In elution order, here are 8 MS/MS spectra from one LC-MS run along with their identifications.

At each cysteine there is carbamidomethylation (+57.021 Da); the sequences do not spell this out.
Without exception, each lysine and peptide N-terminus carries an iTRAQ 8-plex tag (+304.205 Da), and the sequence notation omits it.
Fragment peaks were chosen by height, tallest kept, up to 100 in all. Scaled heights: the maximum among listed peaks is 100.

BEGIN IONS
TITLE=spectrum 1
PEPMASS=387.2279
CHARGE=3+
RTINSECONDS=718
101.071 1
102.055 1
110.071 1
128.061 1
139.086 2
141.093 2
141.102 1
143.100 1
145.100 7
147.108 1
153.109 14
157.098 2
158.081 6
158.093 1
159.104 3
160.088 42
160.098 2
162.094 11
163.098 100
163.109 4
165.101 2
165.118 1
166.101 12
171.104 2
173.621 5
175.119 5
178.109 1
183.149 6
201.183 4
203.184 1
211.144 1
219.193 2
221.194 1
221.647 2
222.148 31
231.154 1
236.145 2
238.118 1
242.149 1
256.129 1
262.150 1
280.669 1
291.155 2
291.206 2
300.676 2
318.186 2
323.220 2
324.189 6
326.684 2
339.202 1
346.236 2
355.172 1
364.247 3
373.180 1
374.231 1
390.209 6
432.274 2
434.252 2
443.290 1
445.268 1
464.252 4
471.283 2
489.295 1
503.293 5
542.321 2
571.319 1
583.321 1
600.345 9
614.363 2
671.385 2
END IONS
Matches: {"SPAPIQSR": "90%"}
Theoretical neutral mass: 1158.6664 Da
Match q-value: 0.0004
Neutral mass: 1158.662 Da
Fragment ions:
m/z 101.07: Q immonium
m/z 158.09: y1-NH3
m/z 175.12: y1
m/z 262.15: y2
m/z 300.68: y5++
m/z 364.25: a1
m/z 373.18: y3-NH3
m/z 390.21: y3
m/z 471.28: b2-H2O
m/z 489.30: b2
m/z 503.29: y4
m/z 542.32: b3-H2O
m/z 583.32: y5-NH3
m/z 600.35: y5
m/z 671.39: y6

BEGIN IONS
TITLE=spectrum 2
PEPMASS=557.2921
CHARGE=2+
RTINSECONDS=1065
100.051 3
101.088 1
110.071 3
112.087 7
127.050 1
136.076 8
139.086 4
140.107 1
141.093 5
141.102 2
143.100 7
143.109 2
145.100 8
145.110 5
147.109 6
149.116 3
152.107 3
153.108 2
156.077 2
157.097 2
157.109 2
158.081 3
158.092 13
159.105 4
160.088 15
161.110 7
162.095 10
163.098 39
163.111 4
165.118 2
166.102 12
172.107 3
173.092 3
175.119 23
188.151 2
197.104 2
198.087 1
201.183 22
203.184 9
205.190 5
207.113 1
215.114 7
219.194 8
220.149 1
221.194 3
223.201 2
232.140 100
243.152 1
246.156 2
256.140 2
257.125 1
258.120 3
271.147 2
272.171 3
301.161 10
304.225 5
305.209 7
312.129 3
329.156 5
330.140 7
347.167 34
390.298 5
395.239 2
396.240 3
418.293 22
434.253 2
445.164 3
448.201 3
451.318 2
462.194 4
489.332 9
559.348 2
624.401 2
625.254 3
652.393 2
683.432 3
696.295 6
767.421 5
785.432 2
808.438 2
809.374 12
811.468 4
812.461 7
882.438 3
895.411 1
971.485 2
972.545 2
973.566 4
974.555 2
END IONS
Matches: {"LAYDDGR": "99%"}
Theoretical neutral mass: 1112.5769 Da
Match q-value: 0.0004
Neutral mass: 1112.570 Da
Fragment ions:
m/z 112.09: R-NH3 immonium
m/z 136.08: Y immonium
m/z 157.11: y1-H2O
m/z 158.09: y1-NH3
m/z 175.12: y1
m/z 215.11: y2-NH3
m/z 232.14: y2
m/z 305.21: tag ion
m/z 329.16: y3-H2O
m/z 330.14: y3-NH3
m/z 347.17: y3
m/z 390.30: a1
m/z 418.29: b1
m/z 445.16: y4-NH3
m/z 462.19: y4
m/z 489.33: b2
m/z 624.40: a3
m/z 625.25: y5
m/z 652.39: b3
m/z 696.30: y6
m/z 767.42: b4
m/z 882.44: b5

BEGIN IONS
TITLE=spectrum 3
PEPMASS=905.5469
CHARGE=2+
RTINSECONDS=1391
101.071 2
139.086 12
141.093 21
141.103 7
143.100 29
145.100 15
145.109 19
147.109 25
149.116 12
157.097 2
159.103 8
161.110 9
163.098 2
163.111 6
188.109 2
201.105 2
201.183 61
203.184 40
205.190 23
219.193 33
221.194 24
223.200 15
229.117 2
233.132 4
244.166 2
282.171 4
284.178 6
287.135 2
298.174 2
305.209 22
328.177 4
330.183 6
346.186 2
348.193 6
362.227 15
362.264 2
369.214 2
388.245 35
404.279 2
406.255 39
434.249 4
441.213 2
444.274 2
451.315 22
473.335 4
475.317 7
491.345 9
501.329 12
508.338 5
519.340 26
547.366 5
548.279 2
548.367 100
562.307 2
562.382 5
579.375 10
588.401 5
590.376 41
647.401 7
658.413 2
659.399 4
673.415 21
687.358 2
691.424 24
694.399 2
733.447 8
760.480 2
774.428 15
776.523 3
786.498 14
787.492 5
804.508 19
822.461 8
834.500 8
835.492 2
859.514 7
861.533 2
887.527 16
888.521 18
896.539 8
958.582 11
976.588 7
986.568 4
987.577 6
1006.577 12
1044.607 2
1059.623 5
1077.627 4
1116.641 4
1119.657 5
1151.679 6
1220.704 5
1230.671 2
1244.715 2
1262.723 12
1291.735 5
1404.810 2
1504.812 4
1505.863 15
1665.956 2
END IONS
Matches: {"TLATITATGQPK": "99%"}
Theoretical neutral mass: 1809.0821 Da
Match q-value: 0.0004
Neutral mass: 1809.079 Da
Fragment ions:
m/z 101.07: Q immonium
m/z 287.14: int TGQ
m/z 305.21: tag ion
m/z 406.26: b1
m/z 451.32: y1
m/z 491.35: a2
m/z 501.33: b2-H2O
m/z 519.34: b2
m/z 548.37: y2
m/z 562.38: a3
m/z 590.38: b3
m/z 658.41: y3-H2O
m/z 659.40: y3-NH3
m/z 673.42: b4-H2O
m/z 691.42: b4
m/z 694.40: y11-NH3++
m/z 733.45: y4
m/z 786.50: b5-H2O
m/z 804.51: b5
m/z 834.50: y5
m/z 887.53: y6-H2O
m/z 896.54: precursor-H2O++
m/z 958.58: b7-H2O
m/z 976.59: b7
m/z 1006.58: y7
m/z 1059.62: b8-H2O
m/z 1077.63: b8
m/z 1116.64: b9-H2O
m/z 1119.66: y8
m/z 1220.70: y9
m/z 1244.72: b10-H2O
m/z 1262.72: b10
m/z 1291.74: y10
m/z 1404.81: y11

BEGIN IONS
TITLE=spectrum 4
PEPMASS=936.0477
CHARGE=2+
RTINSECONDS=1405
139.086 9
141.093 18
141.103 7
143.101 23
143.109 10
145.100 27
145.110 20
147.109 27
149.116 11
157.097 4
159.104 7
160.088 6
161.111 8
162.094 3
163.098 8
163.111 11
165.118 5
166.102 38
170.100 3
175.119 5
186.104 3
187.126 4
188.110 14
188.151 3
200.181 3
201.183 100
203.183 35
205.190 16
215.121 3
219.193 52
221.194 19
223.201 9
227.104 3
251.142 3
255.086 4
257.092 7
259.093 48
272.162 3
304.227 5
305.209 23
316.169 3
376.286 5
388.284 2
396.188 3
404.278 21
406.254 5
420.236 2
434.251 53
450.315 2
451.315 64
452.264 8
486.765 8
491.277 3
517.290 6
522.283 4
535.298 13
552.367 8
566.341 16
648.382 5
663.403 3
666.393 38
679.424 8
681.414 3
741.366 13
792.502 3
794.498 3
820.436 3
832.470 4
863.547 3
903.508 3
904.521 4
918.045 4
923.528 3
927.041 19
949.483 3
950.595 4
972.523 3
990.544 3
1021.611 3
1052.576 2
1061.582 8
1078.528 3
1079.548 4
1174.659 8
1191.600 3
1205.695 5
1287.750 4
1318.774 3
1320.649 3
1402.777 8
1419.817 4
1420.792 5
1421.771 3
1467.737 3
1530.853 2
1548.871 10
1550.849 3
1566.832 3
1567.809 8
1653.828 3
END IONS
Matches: {"ETLTTASALIDK": "99%"}
Theoretical neutral mass: 1870.0873 Da
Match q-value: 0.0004
Neutral mass: 1870.081 Da
Fragment ions:
m/z 305.21: tag ion
m/z 406.25: a1
m/z 434.25: b1
m/z 451.32: y1
m/z 517.29: b2-H2O
m/z 535.30: b2
m/z 566.34: y2
m/z 648.38: b3
m/z 679.42: y3
m/z 792.50: y4
m/z 832.47: b5-H2O
m/z 863.55: y5
m/z 903.51: b6-H2O
m/z 927.04: precursor-H2O++
m/z 1021.61: y7
m/z 1174.66: b9-H2O
m/z 1205.70: y9-H2O
m/z 1318.77: y10-H2O
m/z 1419.82: y11-H2O

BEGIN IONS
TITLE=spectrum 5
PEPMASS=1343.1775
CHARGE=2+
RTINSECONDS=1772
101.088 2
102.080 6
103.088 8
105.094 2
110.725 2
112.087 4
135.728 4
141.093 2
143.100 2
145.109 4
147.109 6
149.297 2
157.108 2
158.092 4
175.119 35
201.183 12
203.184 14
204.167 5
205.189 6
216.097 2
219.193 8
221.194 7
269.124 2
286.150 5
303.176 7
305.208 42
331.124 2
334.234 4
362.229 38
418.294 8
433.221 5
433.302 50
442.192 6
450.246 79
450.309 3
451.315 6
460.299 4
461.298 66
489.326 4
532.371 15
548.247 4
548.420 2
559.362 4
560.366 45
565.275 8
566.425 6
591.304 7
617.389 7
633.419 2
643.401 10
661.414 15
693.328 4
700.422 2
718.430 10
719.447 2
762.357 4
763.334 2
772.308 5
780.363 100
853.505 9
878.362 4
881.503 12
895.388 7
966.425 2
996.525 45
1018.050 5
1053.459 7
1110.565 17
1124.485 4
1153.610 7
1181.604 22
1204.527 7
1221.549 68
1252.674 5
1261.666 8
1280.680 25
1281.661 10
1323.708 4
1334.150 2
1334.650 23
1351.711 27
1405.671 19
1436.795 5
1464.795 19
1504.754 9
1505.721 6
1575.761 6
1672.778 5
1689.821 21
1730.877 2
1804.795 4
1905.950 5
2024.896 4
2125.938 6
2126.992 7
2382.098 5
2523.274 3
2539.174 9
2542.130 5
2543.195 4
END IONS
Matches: {"GVVTGYDNAVALPASADSQDFQR": "99%"}
Theoretical neutral mass: 2684.3349 Da
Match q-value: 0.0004
Neutral mass: 2684.340 Da
Fragment ions:
m/z 112.09: R-NH3 immonium
m/z 157.11: y1-H2O
m/z 158.09: y1-NH3
m/z 175.12: y1
m/z 216.10: int SQ
m/z 286.15: y2-NH3
m/z 303.18: y2
m/z 331.12: int DSQ
m/z 334.23: a1
m/z 362.23: b1
m/z 433.22: y3-NH3
m/z 433.30: a2
m/z 442.19: int PASAD
m/z 450.25: y3
m/z 461.30: b2
m/z 532.37: a3
m/z 548.25: y4-NH3
m/z 560.37: b3
m/z 565.28: y4
m/z 633.42: a4
m/z 643.40: b4-H2O
m/z 661.41: b4
m/z 693.33: y5
m/z 700.42: b5-H2O
m/z 718.43: b5
m/z 762.36: y6-H2O
m/z 763.33: y6-NH3
m/z 780.36: y6
m/z 853.51: a6
m/z 878.36: y7-NH3
m/z 881.50: b6
m/z 895.39: y7
m/z 966.43: y8
m/z 996.53: b7
m/z 1053.46: y9
m/z 1110.57: b8
m/z 1124.49: y10
m/z 1153.61: a9
m/z 1181.60: b9
m/z 1204.53: y11-NH3
m/z 1221.55: y11
m/z 1252.67: a10
m/z 1280.68: b10
m/z 1323.71: a11
m/z 1334.15: precursor-H2O++
m/z 1334.65: y12
m/z 1351.71: b11
m/z 1405.67: y13
m/z 1436.80: a12
m/z 1464.80: b12
m/z 1504.75: y14
m/z 1575.76: y15
m/z 1672.78: y16-NH3
m/z 1689.82: y16
m/z 1905.95: b17
m/z 2024.90: y19
m/z 2125.94: y20

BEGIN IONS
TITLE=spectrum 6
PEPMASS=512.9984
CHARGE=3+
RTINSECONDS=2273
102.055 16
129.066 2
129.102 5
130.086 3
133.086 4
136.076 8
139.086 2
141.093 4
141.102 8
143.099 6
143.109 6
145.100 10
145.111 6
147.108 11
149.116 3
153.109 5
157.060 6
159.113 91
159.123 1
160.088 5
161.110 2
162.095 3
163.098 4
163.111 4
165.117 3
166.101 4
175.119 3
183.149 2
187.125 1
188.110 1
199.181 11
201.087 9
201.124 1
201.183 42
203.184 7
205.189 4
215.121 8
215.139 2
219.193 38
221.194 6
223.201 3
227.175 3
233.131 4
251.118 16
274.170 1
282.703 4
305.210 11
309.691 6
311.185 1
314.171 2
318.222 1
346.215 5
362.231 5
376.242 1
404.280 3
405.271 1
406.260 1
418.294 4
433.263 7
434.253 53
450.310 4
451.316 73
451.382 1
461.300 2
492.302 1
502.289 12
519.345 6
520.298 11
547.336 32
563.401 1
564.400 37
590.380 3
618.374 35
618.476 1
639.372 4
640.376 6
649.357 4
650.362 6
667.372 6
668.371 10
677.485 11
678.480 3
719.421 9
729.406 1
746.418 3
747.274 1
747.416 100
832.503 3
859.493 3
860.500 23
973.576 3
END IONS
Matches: {"EIAEILLK": "99%"}
Theoretical neutral mass: 1535.9748 Da
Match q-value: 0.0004
Neutral mass: 1535.973 Da
Fragment ions:
m/z 102.06: E immonium
m/z 199.18: int IL-CO
m/z 201.09: int AE
m/z 227.18: int IL
m/z 282.70: y2++
m/z 305.21: tag ion
m/z 314.17: int IAE
m/z 406.26: a1
m/z 434.25: b1
m/z 451.32: y1
m/z 519.35: a2
m/z 547.34: b2
m/z 564.40: y2
m/z 590.38: a3
m/z 618.37: b3
m/z 677.49: y3
m/z 719.42: a4
m/z 729.41: b4-H2O
m/z 747.42: b4
m/z 832.50: a5
m/z 860.50: b5
m/z 973.58: b6

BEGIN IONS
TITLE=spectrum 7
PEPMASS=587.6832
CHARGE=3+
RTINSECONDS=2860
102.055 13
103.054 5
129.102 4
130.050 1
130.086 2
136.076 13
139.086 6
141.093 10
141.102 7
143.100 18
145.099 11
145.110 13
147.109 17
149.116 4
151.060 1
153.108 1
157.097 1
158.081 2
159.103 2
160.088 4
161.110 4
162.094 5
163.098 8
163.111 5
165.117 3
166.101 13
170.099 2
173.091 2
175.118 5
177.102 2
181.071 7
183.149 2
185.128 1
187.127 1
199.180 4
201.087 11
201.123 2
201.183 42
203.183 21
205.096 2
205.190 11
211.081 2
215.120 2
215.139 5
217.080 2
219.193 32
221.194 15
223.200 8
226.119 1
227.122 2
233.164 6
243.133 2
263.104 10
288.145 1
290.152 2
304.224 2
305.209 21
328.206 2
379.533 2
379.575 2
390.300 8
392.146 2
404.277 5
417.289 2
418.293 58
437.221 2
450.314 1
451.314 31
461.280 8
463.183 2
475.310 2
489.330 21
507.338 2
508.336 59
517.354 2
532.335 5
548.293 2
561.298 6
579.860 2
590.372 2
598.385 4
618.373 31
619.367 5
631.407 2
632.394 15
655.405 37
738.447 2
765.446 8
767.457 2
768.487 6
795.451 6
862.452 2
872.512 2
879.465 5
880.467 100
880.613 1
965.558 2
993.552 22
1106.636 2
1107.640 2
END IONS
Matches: {"IAEFDIIFGK": "99%"}
Theoretical neutral mass: 1760.0334 Da
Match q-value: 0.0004
Neutral mass: 1760.028 Da
Fragment ions:
m/z 102.06: E immonium
m/z 173.09: int AE-CO
m/z 177.10: int FG-CO
m/z 201.09: int AE
m/z 205.10: int FG
m/z 263.10: int FD
m/z 305.21: tag ion
m/z 328.21: y3++
m/z 390.30: a1
m/z 392.15: int EFD
m/z 418.29: b1
m/z 451.31: y1
m/z 463.18: int AEFD
m/z 489.33: b2
m/z 508.34: y2
m/z 590.37: a3
m/z 618.37: b3
m/z 655.41: y3
m/z 765.45: b4
m/z 768.49: y4
m/z 862.45: b5-H2O
m/z 880.47: b5
m/z 965.56: a6
m/z 993.55: b6
m/z 1106.64: b7
m/z 1107.64: b7 isotope

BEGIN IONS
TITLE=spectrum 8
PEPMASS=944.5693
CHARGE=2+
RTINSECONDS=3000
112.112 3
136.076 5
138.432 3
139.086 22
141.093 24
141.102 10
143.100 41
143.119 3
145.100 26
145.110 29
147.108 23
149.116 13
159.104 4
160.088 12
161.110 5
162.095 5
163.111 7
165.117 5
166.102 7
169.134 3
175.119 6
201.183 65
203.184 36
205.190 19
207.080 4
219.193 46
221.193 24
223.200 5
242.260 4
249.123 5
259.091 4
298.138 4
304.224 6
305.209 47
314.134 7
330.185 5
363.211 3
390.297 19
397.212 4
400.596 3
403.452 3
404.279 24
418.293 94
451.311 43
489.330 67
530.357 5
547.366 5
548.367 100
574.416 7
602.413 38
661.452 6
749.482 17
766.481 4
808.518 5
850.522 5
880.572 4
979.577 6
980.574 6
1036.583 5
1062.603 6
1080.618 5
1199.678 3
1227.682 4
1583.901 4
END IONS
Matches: {"IALFTETFLPK": "99%"}
Theoretical neutral mass: 1887.1331 Da
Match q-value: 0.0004
Neutral mass: 1887.124 Da
Fragment ions:
m/z 249.12: int FT
m/z 305.21: tag ion
m/z 390.30: a1
m/z 418.29: b1
m/z 451.31: y1
m/z 489.33: b2
m/z 530.36: y2-H2O
m/z 548.37: y2
m/z 574.42: a3
m/z 602.41: b3
m/z 661.45: y3
m/z 749.48: b4
m/z 808.52: y4
m/z 850.52: b5
m/z 979.58: b6
m/z 980.57: b6 isotope
m/z 1062.60: b7-H2O
m/z 1080.62: b7
m/z 1227.68: b8

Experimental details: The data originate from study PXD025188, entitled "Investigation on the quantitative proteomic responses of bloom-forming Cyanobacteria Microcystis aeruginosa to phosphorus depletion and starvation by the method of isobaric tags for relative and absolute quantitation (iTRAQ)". This sample is of Microcystis aeruginosa origin. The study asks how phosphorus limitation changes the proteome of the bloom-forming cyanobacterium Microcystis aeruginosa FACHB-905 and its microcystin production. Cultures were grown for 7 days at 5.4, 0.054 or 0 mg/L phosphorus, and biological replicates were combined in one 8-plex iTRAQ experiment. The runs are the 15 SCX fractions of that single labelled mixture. The sample: strain: FACHB-905; material: cells; medium: BG-11 with varied phosphorus; time: 7 days; mixed conditions: phosphorus 5.4 mg/L (2 replicates), 0.054 mg/L (3 replicates), 0 mg/L (3 replicates); fraction: SCX fraction 5. Digestion protease: trypsin. For these measurements the instrument was Q Exactive HF and fragmentation was done by HCD.